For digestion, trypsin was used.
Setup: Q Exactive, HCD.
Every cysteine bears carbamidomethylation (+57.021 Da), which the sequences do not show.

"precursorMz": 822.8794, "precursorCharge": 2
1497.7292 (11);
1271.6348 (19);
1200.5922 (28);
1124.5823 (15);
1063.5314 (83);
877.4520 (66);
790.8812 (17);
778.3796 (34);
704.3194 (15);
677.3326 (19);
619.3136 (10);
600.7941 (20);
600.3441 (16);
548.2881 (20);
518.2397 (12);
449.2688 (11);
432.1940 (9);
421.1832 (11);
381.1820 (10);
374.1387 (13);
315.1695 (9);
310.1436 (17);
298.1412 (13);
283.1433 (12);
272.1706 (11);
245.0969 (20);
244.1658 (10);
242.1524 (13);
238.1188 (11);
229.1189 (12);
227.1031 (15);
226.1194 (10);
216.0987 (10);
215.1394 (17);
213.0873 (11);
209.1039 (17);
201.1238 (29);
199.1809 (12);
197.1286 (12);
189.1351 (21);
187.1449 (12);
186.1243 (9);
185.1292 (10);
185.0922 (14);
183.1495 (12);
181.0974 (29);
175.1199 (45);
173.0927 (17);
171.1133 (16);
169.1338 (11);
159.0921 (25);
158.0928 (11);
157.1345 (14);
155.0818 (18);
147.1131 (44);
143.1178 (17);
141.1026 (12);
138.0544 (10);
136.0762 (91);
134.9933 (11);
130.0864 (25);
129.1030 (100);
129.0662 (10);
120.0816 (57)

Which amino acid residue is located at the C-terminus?
R = arginine.

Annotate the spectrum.
  1063.53 y8
  877.45 y7
  175.12 y1
  181.10 b2-64
  1200.59 y9
  159.09 imm(W)
  245.10 b2
  600.79 y9(2+)
  1271.63 y10
  790.88 parent-64(2+)
  310.14 b3-64
  704.32 b6-64
  374.14 b3
  298.14 internal PEA
  518.24 b5-64
  158.09 y1-17
  1497.73 y12
  381.18 b4-64

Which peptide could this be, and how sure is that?
M(ox)PEAHWLTEVMER
Confidence: 99%
Alternatives: none

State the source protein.
Nitrate oxidoreductase subunit alpha (BIY37_01815, A0A1V6M2T4, Candidatus Brocadia), residues 314 to 326; it is shared, with other genes numbering 1.

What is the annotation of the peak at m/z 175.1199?
The identity of the m/z 175.1199 peak is y1: the last residue (R), charge 1+.